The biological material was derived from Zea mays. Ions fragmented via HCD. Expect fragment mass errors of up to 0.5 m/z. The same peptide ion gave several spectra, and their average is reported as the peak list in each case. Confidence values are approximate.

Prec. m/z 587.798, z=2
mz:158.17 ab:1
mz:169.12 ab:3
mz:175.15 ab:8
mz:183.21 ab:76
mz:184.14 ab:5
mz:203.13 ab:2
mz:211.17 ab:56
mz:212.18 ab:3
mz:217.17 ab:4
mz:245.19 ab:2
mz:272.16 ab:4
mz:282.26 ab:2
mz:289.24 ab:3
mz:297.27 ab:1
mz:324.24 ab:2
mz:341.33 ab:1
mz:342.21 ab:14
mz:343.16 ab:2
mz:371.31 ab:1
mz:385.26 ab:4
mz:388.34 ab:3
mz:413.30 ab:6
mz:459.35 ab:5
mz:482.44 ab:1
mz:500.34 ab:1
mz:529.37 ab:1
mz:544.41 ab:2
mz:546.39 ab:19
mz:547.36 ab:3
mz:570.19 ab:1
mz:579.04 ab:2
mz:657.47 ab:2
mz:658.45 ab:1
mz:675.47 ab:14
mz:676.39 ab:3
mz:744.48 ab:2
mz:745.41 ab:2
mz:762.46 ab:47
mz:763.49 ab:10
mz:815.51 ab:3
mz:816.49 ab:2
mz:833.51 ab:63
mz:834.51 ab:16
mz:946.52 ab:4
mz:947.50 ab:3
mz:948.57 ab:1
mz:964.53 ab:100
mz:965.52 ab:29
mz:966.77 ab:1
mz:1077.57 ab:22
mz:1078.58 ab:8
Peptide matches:
  PLMASESAVNR	almost certain, 99%
Order taken from the database: none
Assignments: 175.15 y_1, 183.21 a_2, 211.17 b_2, 272.16 y_2-NH3, 289.24 y_2, 324.24 b_3-H2O, 342.21 b_3, 385.26 a_4, 388.34 y_3, 413.30 b_4, 459.35 y_4, 500.34 b_5, 546.39 y_5, 547.36 y_5 iso1, 579.04 prec-H2O^2, 675.47 y_6, 676.39 y_6 iso1, 744.48 y_7-H2O, 762.46 y_7, 763.49 y_7 iso1, 815.51 y_8-H2O, 833.51 y_8, 834.51 y_8 iso1, 946.52 y_9-H2O, 964.53 y_9, 965.52 y_9 iso1, 1077.57 y_10, 1078.58 y_10 iso1